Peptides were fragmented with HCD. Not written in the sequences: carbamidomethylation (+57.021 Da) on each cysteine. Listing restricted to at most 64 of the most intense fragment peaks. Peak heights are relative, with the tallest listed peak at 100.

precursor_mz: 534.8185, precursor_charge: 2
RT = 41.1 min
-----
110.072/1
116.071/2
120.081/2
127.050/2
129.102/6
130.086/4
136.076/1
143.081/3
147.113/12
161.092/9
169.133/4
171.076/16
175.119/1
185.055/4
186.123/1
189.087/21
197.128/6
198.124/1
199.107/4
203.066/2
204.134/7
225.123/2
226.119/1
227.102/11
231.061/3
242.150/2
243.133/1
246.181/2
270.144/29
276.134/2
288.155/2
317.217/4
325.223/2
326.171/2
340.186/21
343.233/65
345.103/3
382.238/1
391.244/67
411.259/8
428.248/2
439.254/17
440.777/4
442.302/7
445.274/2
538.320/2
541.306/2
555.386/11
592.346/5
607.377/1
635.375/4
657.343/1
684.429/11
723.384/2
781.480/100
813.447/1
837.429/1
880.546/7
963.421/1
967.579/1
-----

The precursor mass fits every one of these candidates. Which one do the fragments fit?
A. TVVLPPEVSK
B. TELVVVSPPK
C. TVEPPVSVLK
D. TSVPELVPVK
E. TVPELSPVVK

Selected: D, TSVPELVPVK.

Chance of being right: 99%
Peak labels: y1 at 147.113 | y2 at 246.181 | y3 at 343.233 | y4 at 442.302 | y5 at 555.386 | y6 at 684.429 | y7 at 781.480 | y7++ at 391.244 | y8 at 880.546 | y8++ at 440.777 | y9 at 967.579 | b2 at 189.087 | b3 at 288.155 | y1-H2O at 129.102 | y1-NH3 at 130.086 | y3-H2O at 325.223 | y7-H2O++ at 382.238 | b2-H2O at 171.076 | b3-H2O at 270.144 | a2 at 161.092 | int. VP-CO at 169.133 | int. VP at 197.128 | int. PE-CO at 199.107 | int. EL-H2O at 225.123 | int. PE at 227.102 | int. EL at 243.133 | int. VPE at 326.171 | int. PEL at 340.186 | int. VPEL at 439.254 | int. PELVPV at 635.375